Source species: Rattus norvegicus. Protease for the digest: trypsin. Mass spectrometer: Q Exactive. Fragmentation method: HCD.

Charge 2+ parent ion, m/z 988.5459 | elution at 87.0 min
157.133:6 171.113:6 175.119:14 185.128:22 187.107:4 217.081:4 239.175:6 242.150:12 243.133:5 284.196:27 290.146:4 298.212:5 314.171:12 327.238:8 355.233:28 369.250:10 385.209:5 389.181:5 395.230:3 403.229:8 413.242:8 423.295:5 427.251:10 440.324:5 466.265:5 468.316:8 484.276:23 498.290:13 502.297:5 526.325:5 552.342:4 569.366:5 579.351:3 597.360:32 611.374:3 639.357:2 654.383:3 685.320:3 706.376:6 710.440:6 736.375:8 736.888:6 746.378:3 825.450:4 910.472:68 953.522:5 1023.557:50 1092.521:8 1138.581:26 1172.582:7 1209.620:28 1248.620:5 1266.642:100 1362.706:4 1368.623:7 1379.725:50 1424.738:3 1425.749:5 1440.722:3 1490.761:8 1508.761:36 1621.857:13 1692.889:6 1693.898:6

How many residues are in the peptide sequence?
A total of 19 residues.

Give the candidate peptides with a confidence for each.
IAVALEIGADLPSSHVIDR [99%]

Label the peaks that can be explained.
mz,ion
175.119,y(1)
290.146,y(2)
403.229,y(3)
502.297,y(4)
639.357,y(5)
910.472,y(8)
1023.557,y(9)
1138.581,y(10)
1209.620,y(11)
1266.642,y(12)
1379.725,y(13)
1508.761,y(14)
1621.857,y(15)
1692.889,y(16)
185.128,b(2)
284.196,b(3)
355.233,b(4)
468.316,b(5)
597.360,b(6)
710.440,b(7)
953.522,b(10)
1248.620,y(12)-H2O
1362.706,y(13)-NH3
1490.761,y(14)-H2O
746.378,y(14)-NH3++
579.351,b(6)-H2O
157.133,a(2)
327.238,a(4)
440.324,a(5)
569.366,a(6)
171.113,int AV
242.150,int AVA
243.133,int LE
314.171,int ALE
385.209,int LPSS
1693.898,y(16) isotope

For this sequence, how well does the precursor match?
Taking 988.5442 as the calculated m/z, the error equals +1.7 ppm.

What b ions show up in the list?
b2, b3, b4, b5, b6, b7 and b10.

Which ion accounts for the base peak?
The peak at m/z 1266.642 is y(12): the last 12 residues (GADLPSSHVIDR), charge 1+.